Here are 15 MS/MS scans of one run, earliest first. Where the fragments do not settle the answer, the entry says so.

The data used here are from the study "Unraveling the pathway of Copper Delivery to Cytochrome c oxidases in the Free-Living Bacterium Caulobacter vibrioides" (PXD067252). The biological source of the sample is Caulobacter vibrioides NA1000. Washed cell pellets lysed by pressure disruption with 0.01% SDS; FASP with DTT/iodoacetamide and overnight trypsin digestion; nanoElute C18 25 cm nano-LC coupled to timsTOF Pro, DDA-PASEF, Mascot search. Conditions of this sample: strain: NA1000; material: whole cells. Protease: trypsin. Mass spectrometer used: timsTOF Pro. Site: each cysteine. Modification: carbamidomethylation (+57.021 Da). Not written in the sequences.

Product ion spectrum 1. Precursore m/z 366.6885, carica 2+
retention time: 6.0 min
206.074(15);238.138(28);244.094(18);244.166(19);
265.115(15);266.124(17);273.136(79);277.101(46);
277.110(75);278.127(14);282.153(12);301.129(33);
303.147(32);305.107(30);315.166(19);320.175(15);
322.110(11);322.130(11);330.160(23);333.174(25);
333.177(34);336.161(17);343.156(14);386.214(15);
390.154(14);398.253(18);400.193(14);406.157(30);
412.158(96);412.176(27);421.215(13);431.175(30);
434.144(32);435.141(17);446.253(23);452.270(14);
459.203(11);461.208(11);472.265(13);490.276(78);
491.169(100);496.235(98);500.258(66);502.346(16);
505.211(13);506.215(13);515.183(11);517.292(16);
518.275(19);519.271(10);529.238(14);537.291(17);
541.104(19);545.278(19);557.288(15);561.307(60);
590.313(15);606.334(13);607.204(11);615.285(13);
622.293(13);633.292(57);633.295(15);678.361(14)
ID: unknown

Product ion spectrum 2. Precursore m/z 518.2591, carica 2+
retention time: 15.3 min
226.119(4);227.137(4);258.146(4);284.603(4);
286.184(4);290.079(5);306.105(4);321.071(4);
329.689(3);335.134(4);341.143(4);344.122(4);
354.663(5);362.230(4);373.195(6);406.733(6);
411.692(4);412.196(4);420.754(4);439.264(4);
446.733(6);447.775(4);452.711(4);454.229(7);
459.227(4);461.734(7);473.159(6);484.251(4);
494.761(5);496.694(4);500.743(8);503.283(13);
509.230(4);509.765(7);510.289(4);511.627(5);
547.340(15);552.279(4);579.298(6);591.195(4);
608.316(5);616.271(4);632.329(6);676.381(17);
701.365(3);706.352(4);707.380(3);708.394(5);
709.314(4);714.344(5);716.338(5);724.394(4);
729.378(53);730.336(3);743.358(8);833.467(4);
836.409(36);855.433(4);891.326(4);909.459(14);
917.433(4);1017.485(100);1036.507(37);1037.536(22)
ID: QACEMLRK [probable]
Calculated mass: 1034.5001 Da | Mass error: +3.4 ppm | Backbone bonds with an ion: 4 of 7
What each peak is: {"y4": 547.340, "y5": 676.381, "y6": 836.409, "y7 2+": 454.229, "y2-NH3": 286.184, "y5-H2O 2+": 329.689}

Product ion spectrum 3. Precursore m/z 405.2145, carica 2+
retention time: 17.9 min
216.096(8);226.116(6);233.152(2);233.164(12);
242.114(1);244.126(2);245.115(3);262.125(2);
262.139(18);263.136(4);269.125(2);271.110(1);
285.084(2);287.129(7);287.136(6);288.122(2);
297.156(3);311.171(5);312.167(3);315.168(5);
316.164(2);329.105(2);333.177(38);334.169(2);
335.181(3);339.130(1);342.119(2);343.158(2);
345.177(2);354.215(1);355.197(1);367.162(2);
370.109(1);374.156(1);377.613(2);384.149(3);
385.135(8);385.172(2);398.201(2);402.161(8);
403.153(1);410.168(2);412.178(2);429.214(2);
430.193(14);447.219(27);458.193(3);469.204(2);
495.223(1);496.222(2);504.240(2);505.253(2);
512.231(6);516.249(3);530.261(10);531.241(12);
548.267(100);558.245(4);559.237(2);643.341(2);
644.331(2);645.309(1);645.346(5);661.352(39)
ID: no peptide assigned

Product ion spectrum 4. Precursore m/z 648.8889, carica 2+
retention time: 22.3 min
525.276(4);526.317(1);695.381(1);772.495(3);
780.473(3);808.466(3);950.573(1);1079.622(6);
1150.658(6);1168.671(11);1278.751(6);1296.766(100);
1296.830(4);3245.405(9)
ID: no confident match

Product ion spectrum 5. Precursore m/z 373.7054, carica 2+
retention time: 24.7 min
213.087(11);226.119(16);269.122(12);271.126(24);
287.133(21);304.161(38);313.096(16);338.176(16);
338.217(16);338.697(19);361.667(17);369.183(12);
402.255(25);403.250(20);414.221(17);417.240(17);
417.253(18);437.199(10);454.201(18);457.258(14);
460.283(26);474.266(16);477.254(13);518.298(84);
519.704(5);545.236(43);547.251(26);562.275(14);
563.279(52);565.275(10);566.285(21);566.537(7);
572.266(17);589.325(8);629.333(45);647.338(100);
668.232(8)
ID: unassigned

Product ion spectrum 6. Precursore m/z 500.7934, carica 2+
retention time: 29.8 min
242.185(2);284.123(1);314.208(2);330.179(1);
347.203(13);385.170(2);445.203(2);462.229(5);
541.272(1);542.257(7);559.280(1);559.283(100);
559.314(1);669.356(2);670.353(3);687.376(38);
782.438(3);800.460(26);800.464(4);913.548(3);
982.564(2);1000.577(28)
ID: not identified

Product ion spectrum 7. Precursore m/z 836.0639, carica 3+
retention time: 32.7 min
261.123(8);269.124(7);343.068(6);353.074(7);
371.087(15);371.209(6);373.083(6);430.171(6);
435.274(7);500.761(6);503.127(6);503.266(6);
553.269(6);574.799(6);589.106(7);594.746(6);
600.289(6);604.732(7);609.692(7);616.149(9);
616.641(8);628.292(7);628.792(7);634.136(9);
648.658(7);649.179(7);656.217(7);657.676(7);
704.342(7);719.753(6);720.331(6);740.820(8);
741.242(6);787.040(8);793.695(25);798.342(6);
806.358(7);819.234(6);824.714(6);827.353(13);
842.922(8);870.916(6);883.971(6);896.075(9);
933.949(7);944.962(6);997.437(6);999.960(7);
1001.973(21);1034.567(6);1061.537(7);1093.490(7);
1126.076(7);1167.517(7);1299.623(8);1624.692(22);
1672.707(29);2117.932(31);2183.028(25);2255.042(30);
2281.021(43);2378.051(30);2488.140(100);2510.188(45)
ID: no reliable match

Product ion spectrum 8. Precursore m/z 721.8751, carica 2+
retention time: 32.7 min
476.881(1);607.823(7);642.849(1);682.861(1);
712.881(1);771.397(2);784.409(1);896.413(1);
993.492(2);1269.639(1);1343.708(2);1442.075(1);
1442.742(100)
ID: no peptide assigned

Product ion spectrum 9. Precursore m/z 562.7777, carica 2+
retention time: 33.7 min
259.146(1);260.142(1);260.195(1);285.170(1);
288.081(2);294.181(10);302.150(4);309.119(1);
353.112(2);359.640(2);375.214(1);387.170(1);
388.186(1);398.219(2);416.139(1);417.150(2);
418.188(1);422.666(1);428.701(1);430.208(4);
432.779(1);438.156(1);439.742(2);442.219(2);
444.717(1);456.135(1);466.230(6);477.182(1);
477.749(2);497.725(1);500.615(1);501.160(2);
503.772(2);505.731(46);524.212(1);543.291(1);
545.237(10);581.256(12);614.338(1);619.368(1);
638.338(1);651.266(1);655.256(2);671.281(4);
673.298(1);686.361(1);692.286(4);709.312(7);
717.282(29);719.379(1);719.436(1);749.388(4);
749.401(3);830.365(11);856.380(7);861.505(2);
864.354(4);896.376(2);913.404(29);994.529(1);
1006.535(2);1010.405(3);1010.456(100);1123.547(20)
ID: no confident match
A peptide near this m/z would explain some peaks: IPGFQDGDFK/2 at m/z 562.27, with y2 294.181, y4 466.230, b5 543.291, y5 581.256, y6 709.312, b8 830.365, y7 856.380, y8 913.404, y9 1010.456

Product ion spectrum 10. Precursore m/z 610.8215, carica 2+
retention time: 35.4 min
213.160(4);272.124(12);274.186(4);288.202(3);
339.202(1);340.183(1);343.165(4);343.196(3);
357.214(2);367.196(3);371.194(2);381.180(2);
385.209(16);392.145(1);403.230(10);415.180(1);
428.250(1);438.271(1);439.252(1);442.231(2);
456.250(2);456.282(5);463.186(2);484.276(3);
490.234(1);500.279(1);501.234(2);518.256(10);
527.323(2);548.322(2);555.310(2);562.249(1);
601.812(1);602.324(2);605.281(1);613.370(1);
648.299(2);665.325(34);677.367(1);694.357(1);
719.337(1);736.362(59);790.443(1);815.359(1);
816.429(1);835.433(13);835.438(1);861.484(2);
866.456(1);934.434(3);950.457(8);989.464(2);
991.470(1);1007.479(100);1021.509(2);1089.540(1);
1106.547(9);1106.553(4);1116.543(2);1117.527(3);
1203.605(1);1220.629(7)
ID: unassigned

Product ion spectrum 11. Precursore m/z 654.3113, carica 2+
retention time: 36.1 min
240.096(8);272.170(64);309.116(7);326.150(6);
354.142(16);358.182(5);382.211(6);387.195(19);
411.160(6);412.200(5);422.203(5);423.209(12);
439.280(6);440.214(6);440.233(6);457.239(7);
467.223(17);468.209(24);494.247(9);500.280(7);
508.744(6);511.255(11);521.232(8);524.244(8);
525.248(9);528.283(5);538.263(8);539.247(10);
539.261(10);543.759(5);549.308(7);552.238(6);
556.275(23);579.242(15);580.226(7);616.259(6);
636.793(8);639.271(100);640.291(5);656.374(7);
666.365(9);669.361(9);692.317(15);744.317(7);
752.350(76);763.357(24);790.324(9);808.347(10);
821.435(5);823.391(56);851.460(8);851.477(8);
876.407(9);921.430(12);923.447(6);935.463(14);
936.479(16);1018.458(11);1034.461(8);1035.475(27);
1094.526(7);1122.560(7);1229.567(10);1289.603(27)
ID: no confident match

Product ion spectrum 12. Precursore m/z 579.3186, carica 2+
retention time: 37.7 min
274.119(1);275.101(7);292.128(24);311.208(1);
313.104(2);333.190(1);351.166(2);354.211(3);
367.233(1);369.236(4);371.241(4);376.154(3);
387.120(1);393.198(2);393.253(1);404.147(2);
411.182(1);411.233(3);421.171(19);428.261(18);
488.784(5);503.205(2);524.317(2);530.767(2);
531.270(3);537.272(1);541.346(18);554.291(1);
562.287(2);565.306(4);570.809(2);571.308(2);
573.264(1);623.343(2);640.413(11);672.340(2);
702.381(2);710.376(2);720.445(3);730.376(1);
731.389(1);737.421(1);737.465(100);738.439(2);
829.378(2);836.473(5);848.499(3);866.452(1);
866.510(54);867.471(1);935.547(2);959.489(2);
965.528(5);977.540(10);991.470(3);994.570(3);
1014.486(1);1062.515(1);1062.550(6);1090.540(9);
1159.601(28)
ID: unassigned

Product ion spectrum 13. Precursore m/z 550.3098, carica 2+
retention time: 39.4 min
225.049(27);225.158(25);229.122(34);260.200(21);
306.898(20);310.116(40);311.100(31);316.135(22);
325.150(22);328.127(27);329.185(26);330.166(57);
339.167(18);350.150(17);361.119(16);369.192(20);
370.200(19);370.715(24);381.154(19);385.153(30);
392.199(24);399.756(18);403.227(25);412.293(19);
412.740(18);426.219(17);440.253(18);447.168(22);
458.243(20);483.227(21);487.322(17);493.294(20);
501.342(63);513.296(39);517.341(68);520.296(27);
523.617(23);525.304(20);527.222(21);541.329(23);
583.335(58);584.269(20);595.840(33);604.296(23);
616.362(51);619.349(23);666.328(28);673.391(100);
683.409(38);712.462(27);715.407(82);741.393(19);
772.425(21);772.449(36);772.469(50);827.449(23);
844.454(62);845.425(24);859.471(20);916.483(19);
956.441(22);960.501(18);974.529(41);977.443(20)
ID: no peptide assigned

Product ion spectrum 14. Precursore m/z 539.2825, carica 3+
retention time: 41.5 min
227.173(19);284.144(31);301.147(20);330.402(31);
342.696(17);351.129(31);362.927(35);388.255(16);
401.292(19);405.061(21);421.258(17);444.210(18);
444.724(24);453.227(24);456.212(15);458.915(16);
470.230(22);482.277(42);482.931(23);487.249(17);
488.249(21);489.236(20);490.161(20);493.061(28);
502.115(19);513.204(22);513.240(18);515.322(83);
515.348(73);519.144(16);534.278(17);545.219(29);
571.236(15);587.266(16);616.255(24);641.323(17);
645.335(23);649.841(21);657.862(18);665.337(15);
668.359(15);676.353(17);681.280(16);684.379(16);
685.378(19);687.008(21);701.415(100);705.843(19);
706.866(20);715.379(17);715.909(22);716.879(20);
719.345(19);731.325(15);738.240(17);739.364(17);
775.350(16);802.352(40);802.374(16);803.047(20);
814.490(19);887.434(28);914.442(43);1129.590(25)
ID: no peptide assigned

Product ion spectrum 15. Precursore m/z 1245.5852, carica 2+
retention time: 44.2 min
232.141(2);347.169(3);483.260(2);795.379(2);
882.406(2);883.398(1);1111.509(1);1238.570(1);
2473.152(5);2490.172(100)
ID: unidentified